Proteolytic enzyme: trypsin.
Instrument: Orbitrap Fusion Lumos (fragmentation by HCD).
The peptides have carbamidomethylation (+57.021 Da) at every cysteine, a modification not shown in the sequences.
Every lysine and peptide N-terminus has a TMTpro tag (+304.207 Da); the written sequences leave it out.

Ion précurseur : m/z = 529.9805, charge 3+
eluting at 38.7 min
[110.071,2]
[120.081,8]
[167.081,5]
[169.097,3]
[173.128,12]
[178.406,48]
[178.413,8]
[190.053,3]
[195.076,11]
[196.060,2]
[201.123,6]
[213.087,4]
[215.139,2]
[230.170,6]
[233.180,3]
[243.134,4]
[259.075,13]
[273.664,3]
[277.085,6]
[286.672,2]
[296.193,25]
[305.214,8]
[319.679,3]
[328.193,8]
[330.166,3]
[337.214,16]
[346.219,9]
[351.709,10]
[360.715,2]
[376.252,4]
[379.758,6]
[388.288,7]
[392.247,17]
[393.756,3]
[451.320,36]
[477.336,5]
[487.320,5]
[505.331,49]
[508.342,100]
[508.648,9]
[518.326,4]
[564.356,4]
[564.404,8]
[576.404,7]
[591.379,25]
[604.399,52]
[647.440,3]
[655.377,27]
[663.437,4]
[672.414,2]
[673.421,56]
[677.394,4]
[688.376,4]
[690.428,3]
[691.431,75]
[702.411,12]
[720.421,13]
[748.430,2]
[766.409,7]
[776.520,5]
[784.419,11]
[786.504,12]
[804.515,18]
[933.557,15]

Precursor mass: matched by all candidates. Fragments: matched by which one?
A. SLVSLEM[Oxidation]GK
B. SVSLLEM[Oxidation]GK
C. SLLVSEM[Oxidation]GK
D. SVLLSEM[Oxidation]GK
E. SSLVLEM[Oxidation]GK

A (SLVSLEM[Oxidation]GK).

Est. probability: 99%
Peaks accounted for: y2 (508.342), b4 (691.431), b4-H2O (673.421), b3 (604.399), b2 (505.331), y1 (451.320), y3 (655.377), y3-CH4SO++ (296.193), y3-CH4SO (591.379), b5 (804.515), b1 (392.247), b6 (933.557), y4-CH4SO (720.421), internal EM[Oxidation]-H2O (259.075), internal SL-CO (173.128), b5-H2O (786.504), y4 (784.419), prec-CH4SO+++ (508.648), y3++ (328.193), whole tag (305.214), a3 (576.404), y4-H2O (766.409), internal EM[Oxidation] (277.085), internal SL (201.123), a2 (477.336), a5 (776.520), b2-H2O (487.320), internal LE (243.134), a4 (663.437), y3-NH3++ (319.679), internal SLE (330.166), internal LE-CO (215.139)